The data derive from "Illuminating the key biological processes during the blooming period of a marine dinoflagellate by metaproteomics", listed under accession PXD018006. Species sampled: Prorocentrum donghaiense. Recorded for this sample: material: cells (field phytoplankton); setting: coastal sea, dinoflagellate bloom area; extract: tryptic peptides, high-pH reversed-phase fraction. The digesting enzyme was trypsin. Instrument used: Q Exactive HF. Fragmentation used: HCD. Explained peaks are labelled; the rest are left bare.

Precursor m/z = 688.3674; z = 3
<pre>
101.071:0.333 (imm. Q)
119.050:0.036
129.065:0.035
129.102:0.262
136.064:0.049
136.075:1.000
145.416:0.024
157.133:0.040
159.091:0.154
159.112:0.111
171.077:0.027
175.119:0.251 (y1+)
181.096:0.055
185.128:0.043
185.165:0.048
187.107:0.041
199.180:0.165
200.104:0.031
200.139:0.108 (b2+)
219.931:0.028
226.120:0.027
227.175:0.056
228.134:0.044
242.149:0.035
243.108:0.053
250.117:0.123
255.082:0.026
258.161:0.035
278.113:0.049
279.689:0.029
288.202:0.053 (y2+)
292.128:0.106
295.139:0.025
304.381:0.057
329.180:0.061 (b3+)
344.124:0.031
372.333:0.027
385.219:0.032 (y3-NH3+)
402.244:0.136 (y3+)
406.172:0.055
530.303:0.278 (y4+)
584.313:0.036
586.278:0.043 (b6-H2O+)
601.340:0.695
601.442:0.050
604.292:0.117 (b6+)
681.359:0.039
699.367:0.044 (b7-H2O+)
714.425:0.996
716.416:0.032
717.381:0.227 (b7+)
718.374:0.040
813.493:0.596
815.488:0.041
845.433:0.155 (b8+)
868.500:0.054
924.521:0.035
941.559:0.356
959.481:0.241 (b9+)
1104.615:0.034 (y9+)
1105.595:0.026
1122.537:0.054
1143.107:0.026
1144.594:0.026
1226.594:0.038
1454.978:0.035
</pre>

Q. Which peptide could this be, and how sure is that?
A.
1) KAETSSLQNFQVLSQNLR (confidence 99%)